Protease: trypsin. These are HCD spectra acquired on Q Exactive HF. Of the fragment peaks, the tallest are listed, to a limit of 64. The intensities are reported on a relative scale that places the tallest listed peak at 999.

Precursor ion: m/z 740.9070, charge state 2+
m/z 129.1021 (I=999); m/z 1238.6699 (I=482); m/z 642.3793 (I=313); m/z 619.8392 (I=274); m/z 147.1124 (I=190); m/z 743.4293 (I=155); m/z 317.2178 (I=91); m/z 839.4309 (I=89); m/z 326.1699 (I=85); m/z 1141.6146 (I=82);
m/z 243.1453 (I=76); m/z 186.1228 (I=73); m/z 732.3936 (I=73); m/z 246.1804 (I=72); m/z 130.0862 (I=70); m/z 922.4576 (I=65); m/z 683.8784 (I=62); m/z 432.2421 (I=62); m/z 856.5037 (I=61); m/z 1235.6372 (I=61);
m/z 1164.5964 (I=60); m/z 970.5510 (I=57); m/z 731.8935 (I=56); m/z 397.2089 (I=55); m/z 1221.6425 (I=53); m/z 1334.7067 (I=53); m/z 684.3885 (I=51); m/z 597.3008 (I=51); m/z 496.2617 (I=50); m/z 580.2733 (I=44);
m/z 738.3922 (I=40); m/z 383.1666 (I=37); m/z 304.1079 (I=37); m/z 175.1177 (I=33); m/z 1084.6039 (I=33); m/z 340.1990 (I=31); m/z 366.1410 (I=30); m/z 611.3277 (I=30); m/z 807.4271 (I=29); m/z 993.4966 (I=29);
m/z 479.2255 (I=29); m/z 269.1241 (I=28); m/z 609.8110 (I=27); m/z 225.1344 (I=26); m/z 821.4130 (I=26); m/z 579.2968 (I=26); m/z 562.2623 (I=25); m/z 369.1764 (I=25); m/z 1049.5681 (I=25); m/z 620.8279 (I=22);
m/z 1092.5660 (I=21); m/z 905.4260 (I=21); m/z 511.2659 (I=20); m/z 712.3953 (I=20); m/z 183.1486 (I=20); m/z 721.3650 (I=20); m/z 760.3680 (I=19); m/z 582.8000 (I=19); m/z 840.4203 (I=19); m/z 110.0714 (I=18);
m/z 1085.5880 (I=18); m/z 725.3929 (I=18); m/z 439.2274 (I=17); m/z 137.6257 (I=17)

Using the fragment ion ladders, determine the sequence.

The neutral mass calculated from the precursor m/z 740.9070 and charge 2+ is 1479.799 Da.

y ions, from the C-terminus, starting at water plus a proton (19.018):
y1 147.1124: +128.0946 = K
y2 246.1804: +99.0680 = V
y3 317.2178: +71.0374 = A
y4 432.2421: +115.0243 = D
y6 642.3793: +210.1372 = maybe L/I + P; order not shown
y7 743.4293: +101.0500 = T
y8 856.5037: +113.0744 = L/I
y9 970.5510: +114.0473 = N
y10 1084.6039: +114.0529 = N
y11 1141.6146: +57.0107 = G
y12 1238.6699: +97.0553 = P
From: last y ion; to: whole peptide (MH+); difference: 242.14 = maybe E + L/I, or K + N; order not shown

b series, read from the N-terminus, starting from a proton (1.007):
b? 243.1453: +242.1380 = maybe E + L/I, or K + N; order not shown
b? 340.1990: +97.0537 = P
b? 511.2659: +171.0669 = maybe G + N; order not shown
b? 738.3922: +227.1263 = maybe A + R, or L/I + N, or Q + V; order not shown
b? 839.4309: +101.0387 = T
b? 1049.5681: +210.1372 = maybe L/I + P; order not shown
b? 1164.5964: +115.0283 = D
b? 1235.6372: +71.0408 = A
b? 1334.7067: +99.0695 = V
From the end of the b ladder to the whole peptide (MH+, less water): 128.09 = K

What the steps support is [gap 242.1380]PGNNLT[gap 210.1372]DAVK; they leave the rest open. Each L may be isoleucine.

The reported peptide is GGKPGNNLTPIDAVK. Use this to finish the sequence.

242.1380 = GGK (calculated 242.138)
210.1372 = PI (calculated 210.137)
Whole peptide: calculated 1479.805 Da, measured 1479.799.

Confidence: 0.99
Labelled peaks: [(147.1124, "y1"), (246.1804, "y2"), (317.2178, "y3"), (432.2421, "y4"), (642.3793, "y6"), (743.4293, "y7"), (856.5037, "y8"), (970.5510, "y9"), (1084.6039, "y10"), (1141.6146, "y11"), (1238.6699, "y12"), (619.8392, "y12(2+)"), (683.8784, "y13(2+)"), (712.3953, "y14(2+)"), (243.1453, "b3"), (340.1990, "b4"), (511.2659, "b6"), (738.3922, "b8"), (839.4309, "b9"), (1049.5681, "b11"), (1164.5964, "b12"), (582.8000, "b12(2+)"), (1235.6372, "b13"), (1334.7067, "b14"), (129.1021, "y1-H2O"), (130.0862, "y1-NH3"), (1221.6425, "y12-NH3"), (611.3277, "y12-NH3(2+)"), (225.1344, "b3-H2O"), (721.3650, "b8-NH3"), (821.4130, "b9-H2O"), (609.8110, "b13-NH3(2+)"), (731.8935, "p-H2O(2+)"), (732.3936, "p-NH3(2+)"), (186.1228, "internal GK"), (269.1241, "internal PGN"), (326.1699, "internal PID"), (383.1666, "internal PGNN"), (397.2089, "internal PIDA"), (597.3008, "internal PGNNLT")]